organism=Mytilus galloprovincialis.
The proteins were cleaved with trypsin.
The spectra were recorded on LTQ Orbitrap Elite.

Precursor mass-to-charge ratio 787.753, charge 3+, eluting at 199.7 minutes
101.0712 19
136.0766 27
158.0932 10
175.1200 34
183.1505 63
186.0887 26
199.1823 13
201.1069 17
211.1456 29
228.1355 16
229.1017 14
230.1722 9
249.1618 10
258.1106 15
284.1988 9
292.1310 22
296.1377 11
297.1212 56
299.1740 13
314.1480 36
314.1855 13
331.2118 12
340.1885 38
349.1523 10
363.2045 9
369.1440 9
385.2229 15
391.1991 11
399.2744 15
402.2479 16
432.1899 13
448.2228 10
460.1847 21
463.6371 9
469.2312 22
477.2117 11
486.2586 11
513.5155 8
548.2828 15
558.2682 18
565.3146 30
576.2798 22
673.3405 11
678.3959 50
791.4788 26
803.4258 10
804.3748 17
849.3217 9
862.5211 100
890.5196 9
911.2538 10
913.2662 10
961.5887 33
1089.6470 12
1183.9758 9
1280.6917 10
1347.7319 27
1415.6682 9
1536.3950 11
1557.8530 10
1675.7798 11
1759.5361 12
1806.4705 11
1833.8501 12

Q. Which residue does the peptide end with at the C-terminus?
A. R (arginine).

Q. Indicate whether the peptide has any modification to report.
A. No modification to report.

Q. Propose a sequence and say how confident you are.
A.
1. QGQYVPMPIEEQVAIIYAGVR [strong, 90%]

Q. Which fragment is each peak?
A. 101.0712 (a1), 136.0766 (immonium Y), 158.0932 (a2), 175.1200 (y1), 183.1505 (internal PI-28), 186.0887 (b2), 201.1069 (internal PM-28), 211.1456 (internal PI), 228.1355 (internal QV), 229.1017 (internal PM), 258.1106 (internal EQ), 284.1988 (internal VAI), 292.1310 (internal QY), 296.1377 (b3-18), 297.1212 (b3-17), 299.1740 (internal QVA), 314.1480 (b3), 314.1855 (y3-17), 331.2118 (y3), 340.1885 (internal PIE), 349.1523 (internal GQY), 385.2229 (y4-17), 391.1991 (internal QYV), 402.2479 (y4), 448.2228 (internal GQYV), 460.1847 (b4-17), 469.2312 (internal PIEE), 477.2117 (b4), 548.2828 (y5-17), 558.2682 (b5-18), 565.3146 (y5), 576.2798 (b5), 673.3405 (b6), 678.3959 (y6), 791.4788 (y7), 804.3748 (b7), 862.5211 (y8), 961.5887 (y9), 1089.6470 (y10), 1347.7319 (y12)

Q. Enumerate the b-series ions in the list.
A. b2, b3, b4, b5, b6 and b7.

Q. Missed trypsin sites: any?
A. There are none.

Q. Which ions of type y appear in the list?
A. y1, y3, y4, y5, y6, y7, y8, y9, y10 and y12.

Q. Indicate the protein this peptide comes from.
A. ATP synthase subunit alpha (MGAL_10B056553, A0A8B6CRC1), residues 471 to 491.